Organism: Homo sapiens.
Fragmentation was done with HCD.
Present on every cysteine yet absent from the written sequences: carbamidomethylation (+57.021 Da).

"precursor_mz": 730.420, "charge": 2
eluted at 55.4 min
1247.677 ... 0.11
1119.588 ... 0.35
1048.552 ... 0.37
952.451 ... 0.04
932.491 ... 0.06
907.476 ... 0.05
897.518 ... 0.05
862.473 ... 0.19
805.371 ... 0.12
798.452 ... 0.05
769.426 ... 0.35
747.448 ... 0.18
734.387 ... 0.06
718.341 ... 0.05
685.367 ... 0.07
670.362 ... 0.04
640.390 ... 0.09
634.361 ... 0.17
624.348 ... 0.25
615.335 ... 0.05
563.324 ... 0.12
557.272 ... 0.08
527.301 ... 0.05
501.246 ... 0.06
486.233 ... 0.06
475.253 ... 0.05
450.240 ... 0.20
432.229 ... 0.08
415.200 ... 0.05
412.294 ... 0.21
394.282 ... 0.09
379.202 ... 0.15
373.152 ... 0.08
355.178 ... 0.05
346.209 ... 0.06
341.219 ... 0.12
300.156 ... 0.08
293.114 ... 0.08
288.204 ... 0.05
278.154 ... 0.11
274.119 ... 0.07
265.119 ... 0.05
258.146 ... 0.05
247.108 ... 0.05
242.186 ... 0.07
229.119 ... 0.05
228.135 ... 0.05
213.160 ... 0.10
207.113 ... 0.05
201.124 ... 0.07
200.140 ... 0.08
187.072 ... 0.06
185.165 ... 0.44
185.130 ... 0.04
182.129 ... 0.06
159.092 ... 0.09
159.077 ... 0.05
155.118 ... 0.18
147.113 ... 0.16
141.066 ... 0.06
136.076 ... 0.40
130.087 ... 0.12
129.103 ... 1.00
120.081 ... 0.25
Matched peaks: y1 at 147.11; y2 at 278.15; y3 at 379.20; y4 at 450.24; y5 at 563.32; y6 at 634.36; y7 at 747.45; y8 at 862.47; y9 at 1048.55; y10 at 1119.59; y11 at 1247.68; y11^2 at 624.35; b2 at 213.16; b4 at 412.29; b8 at 897.52; y1-H2O at 129.10; y1-NH3 at 130.09; y4-H2O at 432.23; y11-H2O^2 at 615.34; b4-H2O at 394.28; a2 at 185.17; int. IA at 185.13; int. KA at 200.14; int. DI-CO at 201.12; int. DI at 229.12; int. IK at 242.19; int. DIA at 300.16; int. AWD at 373.15; int. WDI at 415.20; int. AWDI at 486.23; int. KAWD at 501.25; immonium W at 159.09
Peptide matches:
#1 VIKAWDIAIATMK [almost certain]
Molecular formula: C68H114N16O17S | Calculated mass: 1458.8269 Da | Share of listed intensity explained: 64% | Bonds covered: 11 of 12 | From protein: Peptidyl-prolyl cis-trans isomerase FKBP4 (FKBP4, Q02790) | Position in protein: 86-98 | Organism: Homo sapiens | Neutral mass: 1458.825 Da | Residues the ladder does not order: V1-I2